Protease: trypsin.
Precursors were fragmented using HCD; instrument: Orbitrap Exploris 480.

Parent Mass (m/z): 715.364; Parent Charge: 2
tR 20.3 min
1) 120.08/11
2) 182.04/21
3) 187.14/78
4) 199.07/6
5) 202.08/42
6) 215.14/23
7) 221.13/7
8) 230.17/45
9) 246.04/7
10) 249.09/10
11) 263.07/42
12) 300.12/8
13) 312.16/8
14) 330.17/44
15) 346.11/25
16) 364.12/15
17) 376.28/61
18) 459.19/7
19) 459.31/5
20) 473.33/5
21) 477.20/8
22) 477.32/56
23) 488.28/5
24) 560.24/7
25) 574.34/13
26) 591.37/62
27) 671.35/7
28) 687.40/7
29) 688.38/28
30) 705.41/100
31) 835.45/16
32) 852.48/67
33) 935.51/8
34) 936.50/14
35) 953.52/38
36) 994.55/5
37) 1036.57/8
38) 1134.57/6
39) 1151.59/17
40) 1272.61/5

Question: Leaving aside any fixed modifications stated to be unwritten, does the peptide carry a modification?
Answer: Yes. What should be reported: oxidation on M4 and a TMT 6/10/11-plex tag on K10.

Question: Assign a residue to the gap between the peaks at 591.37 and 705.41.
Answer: For a gap of 114.04, the match is asparagine (N), with residue mass 114.04.

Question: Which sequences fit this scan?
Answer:
1. TLDM[Oxidation]TFNNTK[TMT6plex]: confident

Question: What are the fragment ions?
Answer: y1 at 376.28, y2 at 477.32, y3 at 591.37, y4 at 705.41, y5 at 852.48, y6 at 953.52, b2 at 215.14, b3 at 330.17, b4 at 477.20, y2-H2O at 459.31, y3-NH3 at 574.34, y4-H2O at 687.40, y4-NH3 at 688.38, y5-NH3 at 835.45, y6-H2O at 935.51, y6-NH3 at 936.50, y7-CH4SO at 1036.57, y8-CH4SO at 1151.59, b3-H2O at 312.16, b4-H2O at 459.19, b5-H2O at 560.24, a2 at 187.14, M[Oxidation]T internal at 249.09, DM[Oxidation] internal at 263.07, DM[Oxidation]T-H2O internal at 346.11, DM[Oxidation]T internal at 364.12, immonium F at 120.08, whole tag at 230.17

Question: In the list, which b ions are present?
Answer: b2, b3 and b4.

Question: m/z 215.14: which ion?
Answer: The signal at m/z 215.14 is annotated b2: the first 2 residues (TL), charge 1+.

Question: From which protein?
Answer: C-type lysozyme inhibitor domain-containing protein (EG352_10270, A0AAD1DWC0, Chryseobacterium indologenes), residues 65 to 74 (other genes whose proteins hold it: 1).

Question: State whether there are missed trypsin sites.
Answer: Count: 0.